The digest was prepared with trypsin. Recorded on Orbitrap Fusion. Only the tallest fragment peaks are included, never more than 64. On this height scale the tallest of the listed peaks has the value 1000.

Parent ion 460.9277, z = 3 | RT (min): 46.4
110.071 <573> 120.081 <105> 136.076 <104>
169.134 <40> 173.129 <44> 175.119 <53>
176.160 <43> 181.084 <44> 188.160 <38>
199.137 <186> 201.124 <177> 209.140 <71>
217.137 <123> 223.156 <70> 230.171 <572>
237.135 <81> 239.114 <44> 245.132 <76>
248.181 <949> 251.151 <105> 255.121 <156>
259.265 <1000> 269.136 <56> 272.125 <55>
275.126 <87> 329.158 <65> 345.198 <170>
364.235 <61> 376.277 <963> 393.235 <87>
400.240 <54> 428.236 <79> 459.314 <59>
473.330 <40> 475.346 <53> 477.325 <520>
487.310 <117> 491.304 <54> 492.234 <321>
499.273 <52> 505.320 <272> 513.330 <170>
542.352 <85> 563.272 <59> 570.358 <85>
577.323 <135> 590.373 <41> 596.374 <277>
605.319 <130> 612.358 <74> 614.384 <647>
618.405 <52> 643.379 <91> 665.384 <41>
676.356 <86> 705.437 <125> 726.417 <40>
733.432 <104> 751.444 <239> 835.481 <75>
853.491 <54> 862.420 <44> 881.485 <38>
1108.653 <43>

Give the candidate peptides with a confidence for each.
[TMT6plex]-DM[Oxidation]IASLEK[TMT6plex] (0.90)

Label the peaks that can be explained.
| m/z | ion |
|---|---|
| 230.171 | whole tag |
| 345.198 | b1 |
| 376.277 | y1 |
| 428.236 | b2-CH4SO |
| 487.310 | y2-H2O |
| 492.234 | b2 |
| 505.320 | y2 |
| 577.323 | a3 |
| 605.319 | b3 |
| 612.358 | b4-CH4SO |
| 618.405 | y3 |
| 676.356 | b4 |
| 705.437 | y4 |

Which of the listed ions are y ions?
y1, y2, y3 and y4.

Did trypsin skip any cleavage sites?
It has none.

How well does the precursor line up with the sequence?
The error is -8.9 ppm, given a calculated m/z of 460.9318.

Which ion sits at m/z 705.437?
m/z: 705.437 | Ion: y4 | Description: the last 4 residues (SLEK), charge 1+